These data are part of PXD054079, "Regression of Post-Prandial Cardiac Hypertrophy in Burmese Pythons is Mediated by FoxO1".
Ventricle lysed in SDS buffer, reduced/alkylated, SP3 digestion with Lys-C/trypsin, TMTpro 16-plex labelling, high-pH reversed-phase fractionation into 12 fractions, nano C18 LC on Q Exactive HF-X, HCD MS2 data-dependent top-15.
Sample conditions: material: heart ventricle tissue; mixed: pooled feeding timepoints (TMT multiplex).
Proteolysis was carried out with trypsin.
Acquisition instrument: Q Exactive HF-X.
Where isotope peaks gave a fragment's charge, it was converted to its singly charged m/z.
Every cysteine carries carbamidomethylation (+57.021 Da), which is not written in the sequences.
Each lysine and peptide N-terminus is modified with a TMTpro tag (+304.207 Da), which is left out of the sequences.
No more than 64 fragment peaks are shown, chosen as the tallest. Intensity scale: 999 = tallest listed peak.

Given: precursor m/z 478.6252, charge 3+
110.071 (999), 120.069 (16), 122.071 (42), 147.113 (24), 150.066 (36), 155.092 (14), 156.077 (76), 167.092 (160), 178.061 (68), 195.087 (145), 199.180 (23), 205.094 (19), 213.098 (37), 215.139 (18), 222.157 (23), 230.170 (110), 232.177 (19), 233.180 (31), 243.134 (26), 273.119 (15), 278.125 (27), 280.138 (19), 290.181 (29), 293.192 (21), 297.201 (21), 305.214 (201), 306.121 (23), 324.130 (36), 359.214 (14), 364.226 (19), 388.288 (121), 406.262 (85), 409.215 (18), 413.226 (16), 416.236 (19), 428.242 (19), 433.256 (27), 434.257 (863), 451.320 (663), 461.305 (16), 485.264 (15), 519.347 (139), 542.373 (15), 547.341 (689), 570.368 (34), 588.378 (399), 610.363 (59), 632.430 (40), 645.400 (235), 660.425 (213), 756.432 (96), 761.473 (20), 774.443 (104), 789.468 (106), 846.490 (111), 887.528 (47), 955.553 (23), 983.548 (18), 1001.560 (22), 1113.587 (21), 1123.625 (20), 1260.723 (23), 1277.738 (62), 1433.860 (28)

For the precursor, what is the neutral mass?
Subtract 1.00728 from the m/z and multiply the result by 3: 1432.854 Da.

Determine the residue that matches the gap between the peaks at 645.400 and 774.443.
It works out to 129.043, which fits glutamate (E) (residue mass 129.043).

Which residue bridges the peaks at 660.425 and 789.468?
Gap: 129.043 | Match: glutamate (E) | Residue mass: 129.043

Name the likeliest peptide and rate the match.
EIIEGHK - 99%

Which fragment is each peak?
imm(H) at 110.07; b1+ at 434.26; b2+ at 547.34; y1+ at 451.32; y2+ at 588.38; y3+ at 645.40; b3+ at 660.43; intact tag at 305.21; internal-GH-CO at 167.09; internal-GH at 195.09; a2+ at 519.35; b5+ at 846.49; b4+ at 789.47; y4+ at 774.44; y4-H2O+ at 756.43; a1+ at 406.26; y5+ at 887.53; a3+ at 632.43; internal-EGH at 324.13; y2-H2O+ at 570.37; precursor+ at 1433.86; internal-IE at 243.13; a6+ at 955.55; internal-EGH-H2O at 306.12; a4+ at 761.47; internal-IE-CO at 215.14; b6+ at 983.55

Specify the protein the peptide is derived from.
Acetyl-coenzyme A synthetase (LOC103052928, A0A9F5MVD7), residues 663 to 669.

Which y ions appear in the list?
y1, y2, y3, y4 and y5.

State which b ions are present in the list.
b1, b2, b3, b4, b5 and b6.